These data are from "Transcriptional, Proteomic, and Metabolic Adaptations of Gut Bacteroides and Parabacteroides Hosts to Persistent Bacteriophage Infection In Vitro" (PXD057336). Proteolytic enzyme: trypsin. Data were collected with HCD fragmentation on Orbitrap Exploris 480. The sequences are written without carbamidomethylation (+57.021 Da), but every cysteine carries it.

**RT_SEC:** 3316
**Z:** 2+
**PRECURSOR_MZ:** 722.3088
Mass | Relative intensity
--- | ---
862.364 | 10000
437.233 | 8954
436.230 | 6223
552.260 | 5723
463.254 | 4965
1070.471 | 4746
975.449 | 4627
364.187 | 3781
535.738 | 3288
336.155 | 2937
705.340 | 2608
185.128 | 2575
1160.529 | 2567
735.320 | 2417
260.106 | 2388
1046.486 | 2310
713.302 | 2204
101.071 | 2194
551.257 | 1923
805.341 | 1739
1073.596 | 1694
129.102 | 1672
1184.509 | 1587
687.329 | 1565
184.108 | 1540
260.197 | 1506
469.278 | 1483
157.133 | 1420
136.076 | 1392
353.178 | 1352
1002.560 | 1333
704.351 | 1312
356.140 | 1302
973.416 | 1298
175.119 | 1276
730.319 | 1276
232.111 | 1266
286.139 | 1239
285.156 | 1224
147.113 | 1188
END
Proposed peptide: QMNPGWEQHPGY
Estimated probability: 90%
Next best: none found
Modifications: none
Precursor mass error: -0.5 ppm
Share of listed intensity explained: 27%
Labelled peaks: 101.07 is a1; 136.08 is immonium Y; 232.11 is a2; 260.11 is b2; 336.16 is y3; 356.14 is b3-H2O; 535.74 is y9^2; 713.30 is p-H2O^2; 730.32 is y6; 735.32 is int PGWEQH; 973.42 is y8; 1070.47 is y9; 1184.51 is y10
Looks chimeric with: ALVNALGGDDNAGTR (2+, m/z 722.36): 175.12 is y1; 185.13 is b2; 469.28 is b5; 805.34 is y8; 862.36 is y9; 975.45 is y10; 1046.49 is y11; 1160.53 is y12